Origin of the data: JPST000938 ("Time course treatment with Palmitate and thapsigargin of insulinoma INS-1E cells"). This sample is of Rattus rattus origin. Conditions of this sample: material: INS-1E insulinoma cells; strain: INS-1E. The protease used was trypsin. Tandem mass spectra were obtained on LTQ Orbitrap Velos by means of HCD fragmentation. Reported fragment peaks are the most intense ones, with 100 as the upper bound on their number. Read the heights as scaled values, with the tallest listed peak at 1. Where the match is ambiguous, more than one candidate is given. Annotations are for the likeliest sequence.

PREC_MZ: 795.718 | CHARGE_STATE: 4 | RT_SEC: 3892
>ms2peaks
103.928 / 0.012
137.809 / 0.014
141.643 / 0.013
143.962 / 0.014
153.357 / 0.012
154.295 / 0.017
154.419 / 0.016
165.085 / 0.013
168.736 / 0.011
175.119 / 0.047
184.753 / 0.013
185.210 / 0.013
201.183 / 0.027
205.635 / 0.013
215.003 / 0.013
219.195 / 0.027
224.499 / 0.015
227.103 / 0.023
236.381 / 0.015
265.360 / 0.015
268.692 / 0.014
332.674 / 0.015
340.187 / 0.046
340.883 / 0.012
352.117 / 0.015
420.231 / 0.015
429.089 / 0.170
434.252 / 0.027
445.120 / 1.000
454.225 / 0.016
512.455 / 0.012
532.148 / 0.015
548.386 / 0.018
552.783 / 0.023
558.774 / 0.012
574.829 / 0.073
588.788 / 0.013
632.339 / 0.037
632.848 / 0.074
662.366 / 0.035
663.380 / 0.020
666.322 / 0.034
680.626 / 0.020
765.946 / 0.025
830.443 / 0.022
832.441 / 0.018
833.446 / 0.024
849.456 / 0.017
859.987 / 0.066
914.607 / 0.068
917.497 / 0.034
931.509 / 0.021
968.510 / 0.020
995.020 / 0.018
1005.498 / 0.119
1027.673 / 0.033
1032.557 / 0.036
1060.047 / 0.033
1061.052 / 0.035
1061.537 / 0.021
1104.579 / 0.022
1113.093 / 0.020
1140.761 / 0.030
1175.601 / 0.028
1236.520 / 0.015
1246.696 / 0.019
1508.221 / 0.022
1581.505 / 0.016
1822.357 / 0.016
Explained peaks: 548.386 is y2, 914.607 is y5, 1027.673 is y6, 1140.761 is y7, 434.252 is b1, 662.366 is b3, 1005.498 is b6, 1104.579 is b7, 1175.601 is b8, 663.380 is b3 13C
Rank 1: [iTRAQ8plex]-EIDIDDVAAINPELVQLLPLRPK[iTRAQ8plex]
Estimated confidence: 90%
Elemental formula: C130[13C]14H243N35[15N]2O42; Matched intensity: 14%; Bond coverage: 9 of 22; Residues the ladder does not order: I2-D3, I4-D6, A9-Q16, P19-R21, P22-K23